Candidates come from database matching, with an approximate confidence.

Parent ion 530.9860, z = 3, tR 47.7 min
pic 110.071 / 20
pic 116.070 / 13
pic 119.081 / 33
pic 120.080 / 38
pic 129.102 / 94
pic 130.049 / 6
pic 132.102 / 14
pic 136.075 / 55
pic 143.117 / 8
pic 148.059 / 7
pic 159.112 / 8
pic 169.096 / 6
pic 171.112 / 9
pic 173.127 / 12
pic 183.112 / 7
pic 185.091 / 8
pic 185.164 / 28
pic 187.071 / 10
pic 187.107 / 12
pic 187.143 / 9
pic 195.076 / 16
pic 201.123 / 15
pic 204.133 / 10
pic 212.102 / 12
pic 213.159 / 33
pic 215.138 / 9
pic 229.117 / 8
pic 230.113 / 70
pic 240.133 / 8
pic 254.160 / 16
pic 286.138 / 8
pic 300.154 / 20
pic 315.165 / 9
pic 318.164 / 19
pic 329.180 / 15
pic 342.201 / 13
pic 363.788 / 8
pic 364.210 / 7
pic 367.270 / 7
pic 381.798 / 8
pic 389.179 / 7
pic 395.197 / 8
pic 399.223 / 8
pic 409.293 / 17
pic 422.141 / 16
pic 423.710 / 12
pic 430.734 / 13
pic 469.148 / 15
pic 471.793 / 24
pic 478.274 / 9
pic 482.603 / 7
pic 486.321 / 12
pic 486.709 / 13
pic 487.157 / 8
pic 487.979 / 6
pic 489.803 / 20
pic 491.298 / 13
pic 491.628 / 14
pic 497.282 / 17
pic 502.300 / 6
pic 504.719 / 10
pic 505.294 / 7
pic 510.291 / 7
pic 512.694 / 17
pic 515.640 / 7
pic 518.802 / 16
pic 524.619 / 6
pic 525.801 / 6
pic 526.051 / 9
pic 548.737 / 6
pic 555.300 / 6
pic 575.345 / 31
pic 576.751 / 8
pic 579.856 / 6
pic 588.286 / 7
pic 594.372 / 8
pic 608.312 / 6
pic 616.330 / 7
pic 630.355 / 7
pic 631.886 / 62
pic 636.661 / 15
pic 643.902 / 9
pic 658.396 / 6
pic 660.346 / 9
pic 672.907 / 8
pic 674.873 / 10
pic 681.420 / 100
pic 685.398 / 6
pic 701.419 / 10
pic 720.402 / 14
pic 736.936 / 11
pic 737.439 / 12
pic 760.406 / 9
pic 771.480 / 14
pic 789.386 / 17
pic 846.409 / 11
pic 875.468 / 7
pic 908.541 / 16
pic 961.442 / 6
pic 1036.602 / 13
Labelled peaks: 204.133 (y2); 502.300 (y5); 658.396 (y6); 771.480 (y7); 908.541 (y8); 1036.602 (y9); 518.802 (y9 2+); 575.345 (y10 2+); 631.886 (y11 2+); 681.420 (y12 2+); 230.113 (b2); 329.180 (b3); 187.107 (y2-NH3); 315.165 (y3-NH3); 510.291 (y9-NH3 2+); 672.907 (y12-NH3 2+); 736.936 (y13-NH3 2+); 212.102 (b2-H2O); 685.398 (b12-H2O 2+); 110.071 (imm. H); 737.439 (y13-NH3 2+ iso1)
Best match: TQVLIQHLRGLQKG
Match confidence: confident
Modifications: none; Monoisotopic mass: 1589.9366 Da; Precursor mass error: -0.2 ppm; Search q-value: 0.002; Protein's organism: Homo sapiens; Measured neutral mass: 1589.936 Da

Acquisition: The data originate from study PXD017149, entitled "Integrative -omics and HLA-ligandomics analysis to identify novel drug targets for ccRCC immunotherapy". The origin of the sample is Homo sapiens. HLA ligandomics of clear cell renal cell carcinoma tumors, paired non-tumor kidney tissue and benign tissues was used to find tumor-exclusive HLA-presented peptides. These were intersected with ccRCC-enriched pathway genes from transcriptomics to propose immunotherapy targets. Recorded for this sample: material: tumor tissue; clinical group: clear cell renal cell carcinoma; extract: HLA class II peptides (Tü39 and L243 immunoprecipitation). Enzyme field: none; sample not digested. Fragmentation by HCD; spectra measured on LTQ Orbitrap.